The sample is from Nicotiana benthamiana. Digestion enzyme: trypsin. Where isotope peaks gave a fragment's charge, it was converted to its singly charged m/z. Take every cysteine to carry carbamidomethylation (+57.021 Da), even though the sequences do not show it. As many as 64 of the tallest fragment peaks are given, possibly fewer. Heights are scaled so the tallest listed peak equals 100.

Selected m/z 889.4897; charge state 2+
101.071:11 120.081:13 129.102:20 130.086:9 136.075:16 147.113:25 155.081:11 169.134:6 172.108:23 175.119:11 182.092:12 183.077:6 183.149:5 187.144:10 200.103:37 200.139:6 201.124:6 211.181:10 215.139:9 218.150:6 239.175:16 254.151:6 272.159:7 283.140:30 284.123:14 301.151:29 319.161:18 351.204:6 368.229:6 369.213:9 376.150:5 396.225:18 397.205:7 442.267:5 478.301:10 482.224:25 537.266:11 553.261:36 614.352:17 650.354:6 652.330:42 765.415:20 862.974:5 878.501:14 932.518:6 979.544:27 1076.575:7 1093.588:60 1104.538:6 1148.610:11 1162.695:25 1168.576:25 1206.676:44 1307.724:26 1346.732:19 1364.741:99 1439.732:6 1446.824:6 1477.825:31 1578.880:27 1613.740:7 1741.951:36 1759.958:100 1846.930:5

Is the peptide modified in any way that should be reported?
No modifications to list.

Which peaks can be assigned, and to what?
147.113 y1, 319.161 y3, 482.224 y4, 553.261 y5, 652.330 y6, 765.415 y7, 878.501 y8, 979.544 y9, 1093.588 y10, 1206.676 y11, 1307.724 y12, 1364.741 y13, 1477.825 y14, 1578.880 y15, 200.103 b2, 301.151 b3, 129.102 y1-H2O, 130.086 y1-NH3, 1346.732 y13-H2O, 182.092 b2-H2O, 183.077 b2-NH3, 283.140 b3-H2O, 284.123 b3-NH3, 396.225 b4-H2O, 397.205 b4-NH3, 101.071 a1, 172.108 a2, 187.144 internal TL-CO, 215.139 internal TL, 254.151 internal TLG-H2O, 272.159 internal TLG, 442.267 internal LNTL, 136.075 immonium Y

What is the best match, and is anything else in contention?
QATLGTLNTLIVAYGDK [99%]

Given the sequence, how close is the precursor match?
By calculation the m/z is 889.4884, which means an error of +1.5 ppm.

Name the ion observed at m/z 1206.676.
The signal at m/z 1206.676 is annotated y11: the last 11 residues (LNTLIVAYGDK), charge 1+.